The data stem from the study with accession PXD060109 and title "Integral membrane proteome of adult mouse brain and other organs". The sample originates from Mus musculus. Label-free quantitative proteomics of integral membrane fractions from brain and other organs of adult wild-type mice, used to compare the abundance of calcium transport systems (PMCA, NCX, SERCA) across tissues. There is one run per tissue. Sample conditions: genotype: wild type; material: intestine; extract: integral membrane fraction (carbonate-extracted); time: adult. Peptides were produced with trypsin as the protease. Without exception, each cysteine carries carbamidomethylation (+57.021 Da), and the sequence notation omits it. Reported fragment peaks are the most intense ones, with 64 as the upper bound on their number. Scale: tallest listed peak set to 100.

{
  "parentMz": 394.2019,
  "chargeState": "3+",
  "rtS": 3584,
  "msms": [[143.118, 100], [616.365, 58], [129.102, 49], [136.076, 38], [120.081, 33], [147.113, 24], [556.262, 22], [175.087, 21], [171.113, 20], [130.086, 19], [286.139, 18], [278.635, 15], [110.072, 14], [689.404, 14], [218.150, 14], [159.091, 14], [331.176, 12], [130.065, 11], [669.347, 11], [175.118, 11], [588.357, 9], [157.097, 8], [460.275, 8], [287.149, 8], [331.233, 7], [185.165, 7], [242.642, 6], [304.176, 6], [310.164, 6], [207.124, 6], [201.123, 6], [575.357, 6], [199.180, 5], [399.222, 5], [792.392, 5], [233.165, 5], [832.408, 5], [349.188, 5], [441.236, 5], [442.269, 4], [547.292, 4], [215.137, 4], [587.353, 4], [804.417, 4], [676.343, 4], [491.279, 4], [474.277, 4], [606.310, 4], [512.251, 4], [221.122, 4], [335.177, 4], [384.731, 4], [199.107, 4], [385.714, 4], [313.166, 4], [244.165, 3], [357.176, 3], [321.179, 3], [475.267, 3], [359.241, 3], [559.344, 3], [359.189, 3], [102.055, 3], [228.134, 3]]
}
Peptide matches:
#1 FRHDLYW(ox)K (fairly confident)
Modified residues: oxidation on W7; Formula: C57H77N15O13; Mass error: +1.1 ppm; Cleavages seen: 6 of 7; Protein: Sucrase-isomaltase, intestinal (Sis, F8VQM5); Position in protein: 239-246; Order taken from the database: F1-R2
Annotation: 110.072 = H immonium, 120.081 = F immonium, 129.102 = y1-H2O, 130.086 = y1-NH3, 136.076 = Y immonium, 147.113 = y1, 159.091 = W immonium, 221.122 = b3++, 278.635 = b4++, 287.149 = b2-NH3, 304.176 = b2, 331.176 = y2-H2O, 335.177 = b5++, 349.188 = y2, 441.236 = b3, 512.251 = y3, 556.262 = b4, 669.347 = b5, 804.417 = a6, 832.408 = b6